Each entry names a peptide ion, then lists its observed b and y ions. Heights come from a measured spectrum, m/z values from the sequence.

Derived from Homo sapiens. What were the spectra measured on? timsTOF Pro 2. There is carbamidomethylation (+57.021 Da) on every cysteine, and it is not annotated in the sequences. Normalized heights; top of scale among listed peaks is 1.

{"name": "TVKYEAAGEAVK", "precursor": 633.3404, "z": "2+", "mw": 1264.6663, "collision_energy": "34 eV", "moz": [621.324,645.357,692.361,774.399,937.463], "int": [0.34,1.00,0.19,0.53,0.55], "ann": ["b5","y7","b6","y8","y9"]}

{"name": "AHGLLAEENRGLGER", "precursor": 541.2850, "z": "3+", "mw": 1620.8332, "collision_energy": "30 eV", "moz": [209.103,266.125,344.198,379.209,401.220,465.741,474.267,492.293,530.263,531.289,565.781,622.323,631.336,678.865,707.376,930.475], "int": [0.13,0.27,0.30,0.24,0.27,0.40,0.24,0.21,0.18,0.26,0.52,0.23,0.05,0.37,1.00,0.05], "ann": ["b2","b3","y6^2","b4","y7^2","y8^2","y4","b5","y9^2","y5","y10^2","y11^2","b12^2","y12^2","y13^2","y8"]}

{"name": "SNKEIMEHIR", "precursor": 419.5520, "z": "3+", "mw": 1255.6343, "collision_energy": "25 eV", "moz": [288.203,399.718,425.262,459.220,485.227,554.305,572.304,685.345,798.429,832.387,927.472], "int": [0.08,0.41,0.56,0.42,0.18,0.93,0.27,1.00,0.30,0.42,0.16], "ann": ["y2","y6^2","y3","b4","b8^2","y4","b5","y5","y6","b7","y7"]}

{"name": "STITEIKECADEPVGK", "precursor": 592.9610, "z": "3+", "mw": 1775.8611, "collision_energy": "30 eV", "moz": [147.113,400.255,529.298,566.769,567.279,623.311,644.325,645.345,687.832,715.362,738.356,794.898,875.393,1004.435,1132.530,1133.551,1245.614,1374.657], "int": [0.53,0.44,0.74,0.44,0.54,0.34,0.75,0.37,0.53,0.60,1.00,0.21,0.35,0.59,0.81,0.29,0.15,0.46], "ann": ["y1","y4","y5","y10^2","b10^2","y11^2","y6","b6","y12^2","y7","y13^2","y14^2","y8","y9","y10","b10","y11","y12"]}